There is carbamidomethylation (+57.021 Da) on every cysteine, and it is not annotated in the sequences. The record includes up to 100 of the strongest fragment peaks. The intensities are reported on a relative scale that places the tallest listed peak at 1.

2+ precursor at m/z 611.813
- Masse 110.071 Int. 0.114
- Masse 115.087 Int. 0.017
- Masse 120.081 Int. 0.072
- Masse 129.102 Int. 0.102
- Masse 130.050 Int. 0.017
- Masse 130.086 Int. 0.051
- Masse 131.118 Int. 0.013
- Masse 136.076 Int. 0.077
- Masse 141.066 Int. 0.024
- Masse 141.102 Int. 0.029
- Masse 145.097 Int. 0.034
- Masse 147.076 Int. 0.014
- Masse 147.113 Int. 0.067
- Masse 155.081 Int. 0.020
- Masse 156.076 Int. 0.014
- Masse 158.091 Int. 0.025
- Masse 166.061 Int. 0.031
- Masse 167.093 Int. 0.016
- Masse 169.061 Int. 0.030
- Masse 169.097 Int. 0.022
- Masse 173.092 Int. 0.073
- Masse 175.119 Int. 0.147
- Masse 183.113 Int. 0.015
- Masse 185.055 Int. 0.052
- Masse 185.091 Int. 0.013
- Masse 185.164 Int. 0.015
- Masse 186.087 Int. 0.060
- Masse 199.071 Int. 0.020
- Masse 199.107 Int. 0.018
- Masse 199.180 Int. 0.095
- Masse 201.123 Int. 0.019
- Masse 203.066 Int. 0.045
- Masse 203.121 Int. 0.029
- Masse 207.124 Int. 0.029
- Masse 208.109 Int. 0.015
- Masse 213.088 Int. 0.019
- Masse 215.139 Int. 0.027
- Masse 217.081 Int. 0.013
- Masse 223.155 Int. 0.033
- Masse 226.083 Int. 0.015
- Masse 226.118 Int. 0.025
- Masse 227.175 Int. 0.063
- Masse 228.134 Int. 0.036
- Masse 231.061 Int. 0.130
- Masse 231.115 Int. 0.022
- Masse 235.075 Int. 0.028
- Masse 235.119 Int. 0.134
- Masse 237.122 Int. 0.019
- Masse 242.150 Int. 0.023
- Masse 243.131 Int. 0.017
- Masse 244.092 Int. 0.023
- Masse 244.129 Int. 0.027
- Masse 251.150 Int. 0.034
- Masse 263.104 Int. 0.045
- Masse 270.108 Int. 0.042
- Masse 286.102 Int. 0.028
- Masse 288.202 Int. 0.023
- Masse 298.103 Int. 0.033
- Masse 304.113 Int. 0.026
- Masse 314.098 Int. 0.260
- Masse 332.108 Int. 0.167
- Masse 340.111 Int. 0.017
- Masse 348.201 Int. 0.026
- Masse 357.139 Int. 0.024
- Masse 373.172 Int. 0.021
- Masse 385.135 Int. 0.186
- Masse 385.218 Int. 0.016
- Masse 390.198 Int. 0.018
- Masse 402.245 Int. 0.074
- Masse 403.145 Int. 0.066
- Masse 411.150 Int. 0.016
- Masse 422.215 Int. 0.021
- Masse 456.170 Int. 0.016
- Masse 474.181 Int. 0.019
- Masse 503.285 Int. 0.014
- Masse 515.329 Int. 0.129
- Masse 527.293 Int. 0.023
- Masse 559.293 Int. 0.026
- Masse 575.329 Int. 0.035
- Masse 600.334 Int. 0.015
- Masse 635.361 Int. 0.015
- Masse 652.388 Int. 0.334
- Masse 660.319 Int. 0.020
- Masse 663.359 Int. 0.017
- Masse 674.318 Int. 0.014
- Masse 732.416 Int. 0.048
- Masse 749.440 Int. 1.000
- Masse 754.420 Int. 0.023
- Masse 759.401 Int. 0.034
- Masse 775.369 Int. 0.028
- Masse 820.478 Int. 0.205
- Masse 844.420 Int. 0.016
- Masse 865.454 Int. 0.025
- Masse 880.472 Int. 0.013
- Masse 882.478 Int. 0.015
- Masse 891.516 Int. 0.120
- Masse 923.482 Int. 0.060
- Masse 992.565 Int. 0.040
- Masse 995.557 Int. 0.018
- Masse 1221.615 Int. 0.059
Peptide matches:
1. DDTAAPHINIR 99%
Chemical formula: C51H83N17O18; Intensity explained: 68%; Backbone bonds with an ion: 9 of 10; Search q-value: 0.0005; Source protein: Ectonucleoside triphosphate diphosphohydrolase 5 isoform X1 (LOC118274613, A0A9R0DTJ0); Precursor neutral mass: 1221.611 Da
Matched peaks: 175.119 [y1] | 288.202 [y2] | 402.245 [y3] | 515.329 [y4] | 652.388 [y5] | 749.440 [y6] | 820.478 [y7] | 891.516 [y8] | 992.565 [y9] | 231.061 [b2] | 332.108 [b3] | 403.145 [b4] | 474.181 [b5] | 158.091 [y1-17] | 385.218 [y3-17] | 635.361 [y5-17] | 732.416 [y6-17] | 314.098 [b3-18] | 385.135 [b4-18] | 456.170 [b5-18] | 203.066 [a2] | 304.113 [a3] | 141.102 [internal AP-28] | 145.097 [internal TA-28] | 155.081 [internal TA-18] | 169.097 [internal AP] | 173.092 [internal TA] | 199.071 [internal DT-18] | 207.124 [internal PH-28] | 217.081 [internal DT] | 223.155 [internal HI-28] | 226.118 [internal TAA-18] | 228.134 [internal IN] | 235.119 [internal PH] | 244.129 [internal TAA] | 251.150 [internal HI] | 348.201 [internal PHI] | 575.329 [internal PHINI] | 110.071 [immonium H]

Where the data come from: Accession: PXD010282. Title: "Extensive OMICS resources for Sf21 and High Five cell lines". The study covers Spodoptera frugiperda and Trichoplusia ni. Sample details: strain: Sf21; material: cells; extract: tryptic peptides, high pH reversed-phase prefractionated; method: MaxQuant Andromeda peak list, HCD FTMS. Digest: trypsin. Fragment m/z values are singly charged equivalents where a charge could be assigned, and as recorded otherwise.